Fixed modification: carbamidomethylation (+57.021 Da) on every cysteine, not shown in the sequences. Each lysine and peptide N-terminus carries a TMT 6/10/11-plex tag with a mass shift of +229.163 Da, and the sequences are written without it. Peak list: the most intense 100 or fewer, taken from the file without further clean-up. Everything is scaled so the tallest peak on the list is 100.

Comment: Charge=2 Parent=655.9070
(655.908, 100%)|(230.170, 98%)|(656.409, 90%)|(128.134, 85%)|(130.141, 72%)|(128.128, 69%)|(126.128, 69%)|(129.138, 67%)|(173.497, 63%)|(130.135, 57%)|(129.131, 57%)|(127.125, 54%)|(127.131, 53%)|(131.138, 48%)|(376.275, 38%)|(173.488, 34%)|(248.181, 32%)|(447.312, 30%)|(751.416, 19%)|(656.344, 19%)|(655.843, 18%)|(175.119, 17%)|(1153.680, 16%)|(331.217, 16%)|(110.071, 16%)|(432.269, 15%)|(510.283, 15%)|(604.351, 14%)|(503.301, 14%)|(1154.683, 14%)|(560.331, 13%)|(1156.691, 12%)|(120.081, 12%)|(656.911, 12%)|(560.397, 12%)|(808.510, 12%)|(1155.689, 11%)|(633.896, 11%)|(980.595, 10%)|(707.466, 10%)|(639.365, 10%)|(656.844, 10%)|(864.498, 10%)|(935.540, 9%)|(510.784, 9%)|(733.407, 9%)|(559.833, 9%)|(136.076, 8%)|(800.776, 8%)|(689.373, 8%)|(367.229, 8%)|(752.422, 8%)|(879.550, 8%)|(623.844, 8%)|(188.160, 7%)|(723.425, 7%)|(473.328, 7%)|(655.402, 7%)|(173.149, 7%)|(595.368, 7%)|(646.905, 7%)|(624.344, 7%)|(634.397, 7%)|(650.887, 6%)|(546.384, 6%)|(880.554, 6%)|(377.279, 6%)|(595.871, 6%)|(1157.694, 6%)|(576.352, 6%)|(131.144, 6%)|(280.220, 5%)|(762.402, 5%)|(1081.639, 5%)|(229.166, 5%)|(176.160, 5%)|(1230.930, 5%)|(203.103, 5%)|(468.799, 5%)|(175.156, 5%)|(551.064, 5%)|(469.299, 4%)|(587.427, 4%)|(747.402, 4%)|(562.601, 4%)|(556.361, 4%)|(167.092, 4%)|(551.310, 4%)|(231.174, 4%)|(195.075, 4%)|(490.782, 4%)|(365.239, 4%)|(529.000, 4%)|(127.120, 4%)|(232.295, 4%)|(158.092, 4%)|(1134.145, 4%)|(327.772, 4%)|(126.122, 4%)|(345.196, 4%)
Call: TTATFIAK (confidence 0.99)
Elemental formula: C55[13C]8H105N11[15N]2O16
Error: -1.3 ppm
Intensity explained: 69%
Bond coverage: 7 of 7
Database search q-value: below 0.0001
Organism: Sus scrofa
Precursor neutral mass: 1309.799 Da
Order taken from the database: none
Assignments: 120.081 (imm F), 126.122 (reporter), 126.128 (reporter), 127.120 (reporter), 127.125 (reporter), 127.131 (reporter), 128.128 (reporter), 128.134 (reporter), 129.131 (reporter), 129.138 (reporter), 130.135 (reporter), 130.141 (reporter), 131.138 (reporter), 131.144 (reporter), 230.170 (intact tag), 231.174 (intact tag iso1), 331.217 (b1), 376.275 (y1), 377.279 (y1 iso1), 432.269 (b2), 447.312 (y2), 503.301 (b3), 560.397 (y3), 576.352 (a4), 604.351 (b4), 646.905 (precursor-H2O(2+)), 655.908 (precursor(2+)), 656.409 (precursor(2+) iso1), 656.911 (precursor(2+) iso2), 707.466 (y4), 723.425 (a5), 733.407 (b5-H2O), 751.416 (b5), 752.422 (b5 iso1), 808.510 (y5), 864.498 (b6), 879.550 (y6), 880.554 (y6 iso1), 935.540 (b7), 980.595 (y7)

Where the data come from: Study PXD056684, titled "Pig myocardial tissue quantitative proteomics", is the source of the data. Species: Sus scrofa domesticus. Sample details: strain: Large White; material: myocardial tissue. The digestion used trypsin. MS instrument: Orbitrap Fusion | fragmentation: HCD.